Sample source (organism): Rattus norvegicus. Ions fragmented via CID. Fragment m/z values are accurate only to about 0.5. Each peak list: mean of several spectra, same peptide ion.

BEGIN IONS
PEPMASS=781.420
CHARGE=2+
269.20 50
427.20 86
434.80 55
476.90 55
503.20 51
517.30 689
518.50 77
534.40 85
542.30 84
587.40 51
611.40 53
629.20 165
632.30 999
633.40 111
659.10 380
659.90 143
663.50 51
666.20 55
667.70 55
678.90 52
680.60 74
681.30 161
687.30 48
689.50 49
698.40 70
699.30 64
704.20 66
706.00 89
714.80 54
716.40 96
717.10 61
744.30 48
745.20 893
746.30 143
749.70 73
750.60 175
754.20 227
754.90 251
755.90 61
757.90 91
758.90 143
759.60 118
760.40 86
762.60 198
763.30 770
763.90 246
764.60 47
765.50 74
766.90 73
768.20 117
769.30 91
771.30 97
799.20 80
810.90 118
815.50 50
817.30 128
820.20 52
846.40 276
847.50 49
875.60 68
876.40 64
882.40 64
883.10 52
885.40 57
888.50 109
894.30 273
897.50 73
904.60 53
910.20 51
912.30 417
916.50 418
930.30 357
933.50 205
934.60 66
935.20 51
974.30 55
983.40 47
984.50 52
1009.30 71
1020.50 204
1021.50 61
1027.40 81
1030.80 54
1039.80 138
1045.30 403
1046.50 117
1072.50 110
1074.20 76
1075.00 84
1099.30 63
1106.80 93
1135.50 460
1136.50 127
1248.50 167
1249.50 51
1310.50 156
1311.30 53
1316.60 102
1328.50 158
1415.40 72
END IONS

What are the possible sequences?
SLLIDSSTIDPSVSK
Certainty: 99%

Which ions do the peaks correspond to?
517.30 [y5], 632.30 [y6], 745.20 [y7], 846.40 [y8], 933.50 [y9], 1020.50 [y10], 1135.50 [y11], 1248.50 [y12], 681.30 [y13^2], 427.20 [b4], 542.30 [b5], 629.20 [b6], 716.40 [b7], 817.30 [b8], 930.30 [b9], 1045.30 [b10], 1328.50 [b13], 611.40 [b6-H2O], 698.40 [b7-H2O], 799.20 [b8-H2O], 912.30 [b9-H2O], 1027.40 [b10-H2O], 1310.50 [b13-H2O], 633.40 [y6 13C], 746.30 [y7 13C], 847.50 [y8 13C], 934.60 [y9 13C], 1021.50 [y10 13C], 1046.50 [b10 13C], 1136.50 [y11 13C], 1249.50 [y12 13C], 1311.30 [b13-H2O 13C]

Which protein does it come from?
3-hydroxyisobutyrate dehydrogenase, mitochondrial (Hibadh, P29266), residues 126 to 140.